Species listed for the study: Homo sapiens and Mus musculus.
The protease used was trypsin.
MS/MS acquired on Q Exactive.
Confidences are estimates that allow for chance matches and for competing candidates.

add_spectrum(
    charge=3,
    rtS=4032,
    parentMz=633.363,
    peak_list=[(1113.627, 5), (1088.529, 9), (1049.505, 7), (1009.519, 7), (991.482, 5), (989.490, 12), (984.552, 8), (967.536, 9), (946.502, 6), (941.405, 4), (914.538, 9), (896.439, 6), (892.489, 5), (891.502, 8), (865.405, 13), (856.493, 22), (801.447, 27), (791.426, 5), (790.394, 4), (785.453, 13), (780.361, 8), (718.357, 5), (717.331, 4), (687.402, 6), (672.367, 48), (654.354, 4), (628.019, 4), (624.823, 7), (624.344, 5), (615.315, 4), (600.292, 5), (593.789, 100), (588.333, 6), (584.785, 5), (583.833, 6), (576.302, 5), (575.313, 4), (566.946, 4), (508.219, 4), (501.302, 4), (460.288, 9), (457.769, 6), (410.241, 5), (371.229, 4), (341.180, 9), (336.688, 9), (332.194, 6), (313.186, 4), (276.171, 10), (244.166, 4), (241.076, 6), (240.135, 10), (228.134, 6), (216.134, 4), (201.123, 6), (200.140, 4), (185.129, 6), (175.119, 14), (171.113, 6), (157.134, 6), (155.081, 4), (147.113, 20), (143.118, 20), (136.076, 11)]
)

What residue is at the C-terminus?
Lysine (K).

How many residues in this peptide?
18 residues.

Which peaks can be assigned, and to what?
y1 +K 147.11, y3 +GQ 332.19, y4 +K 460.29, y5 +D 575.31, y6 +P 672.37, y6^2 336.69, y7 +L 785.45, y8 +A 856.49, y9 +Q 984.55, b2 +KS 216.13, b5 +TLA 501.30, b6 +S 588.33, b7 +V 687.40, b8 +N 801.45, b9 +I 914.54, b9^2 457.77, b11 +QA 1113.63, y6-H2O 654.35, internal IQA 313.19, internal PDK 341.18, internal LASV 371.23, internal QALP 410.24

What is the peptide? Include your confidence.
- KSTLASVNIQALPDKGQK, 0.99

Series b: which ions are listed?
b2, b5, b6, b7, b8, b9 and b11.

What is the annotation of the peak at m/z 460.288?
The peak at m/z 460.288 is y4: the last 4 residues (KGQK), charge 1+.

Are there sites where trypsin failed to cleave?
Missed after K1 and K15; count 2.

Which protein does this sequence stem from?
Transcription termination factor 2 (TTF2, Q9UNY4, Homo sapiens), residues 425 to 442.